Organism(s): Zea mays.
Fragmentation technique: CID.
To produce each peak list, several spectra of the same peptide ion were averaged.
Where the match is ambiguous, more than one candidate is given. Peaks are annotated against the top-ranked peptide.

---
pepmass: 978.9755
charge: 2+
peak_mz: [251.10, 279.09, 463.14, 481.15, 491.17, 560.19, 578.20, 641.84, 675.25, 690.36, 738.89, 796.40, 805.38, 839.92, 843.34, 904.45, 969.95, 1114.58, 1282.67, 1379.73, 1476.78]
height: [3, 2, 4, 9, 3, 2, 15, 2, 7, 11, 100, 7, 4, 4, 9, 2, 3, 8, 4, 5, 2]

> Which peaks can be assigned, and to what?
690.36 is y6, 805.38 is y7 +D, 904.45 is y8 +V, 1114.58 is y10 +PL, 1282.67 is y12 +PA, 641.84 is y12++, 1379.73 is y13 +P, 1476.78 is y14 +P, 738.89 is y14++, 796.40 is y15++ +D, 839.92 is y16++ +S, 279.09 is b2 +DY, 481.15 is b4 +SD, 578.20 is b5 +P, 675.25 is b6 +P, 843.34 is b8 +PA, 463.14 is b4-H2O, 560.19 is b5-H2O, 251.10 is a2, 969.95 is precursor-H2O++

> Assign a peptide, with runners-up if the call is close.
DYSDPPPAPLVDAEELTK 99%

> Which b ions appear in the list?
b2, b4, b5, b6 and b8.

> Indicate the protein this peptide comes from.
Aquaporin PIP2-5 (PIP2-5, Q9XF58), residues 15 to 32.

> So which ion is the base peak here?
m/z 738.89: y14++, the last 14 residues (PPPAPLVDAEELTK), charge 2+.